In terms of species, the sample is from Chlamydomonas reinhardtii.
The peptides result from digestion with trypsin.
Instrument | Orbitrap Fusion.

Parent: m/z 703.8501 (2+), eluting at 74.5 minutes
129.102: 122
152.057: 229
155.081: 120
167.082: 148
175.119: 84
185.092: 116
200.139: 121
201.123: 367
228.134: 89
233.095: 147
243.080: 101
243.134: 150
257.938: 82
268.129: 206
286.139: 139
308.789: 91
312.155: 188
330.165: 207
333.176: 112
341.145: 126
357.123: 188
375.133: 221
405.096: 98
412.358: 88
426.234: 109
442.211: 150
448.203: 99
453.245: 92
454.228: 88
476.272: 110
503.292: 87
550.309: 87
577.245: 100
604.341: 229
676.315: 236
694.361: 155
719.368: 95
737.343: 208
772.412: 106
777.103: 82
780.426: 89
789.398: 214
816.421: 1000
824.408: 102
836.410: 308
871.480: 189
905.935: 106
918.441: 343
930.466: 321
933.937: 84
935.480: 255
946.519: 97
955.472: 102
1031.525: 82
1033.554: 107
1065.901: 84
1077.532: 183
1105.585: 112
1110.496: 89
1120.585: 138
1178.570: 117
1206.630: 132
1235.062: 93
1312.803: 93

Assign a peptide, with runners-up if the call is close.
DITFNPDTGAISR
Assignment confidence: 99%
Other candidates: none found

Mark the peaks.
175.119	y1
201.123	a2
312.155	b3-18
330.165	b3
503.292	y5
604.341	y6
719.368	y7
816.421	y8
930.466	y9
1077.532	y10
1178.570	y11

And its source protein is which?
PRC-barrel domain-containing protein (CHLRE_17g738200v5, A0A2K3CRJ5), residues 125 to 137.

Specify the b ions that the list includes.
b3.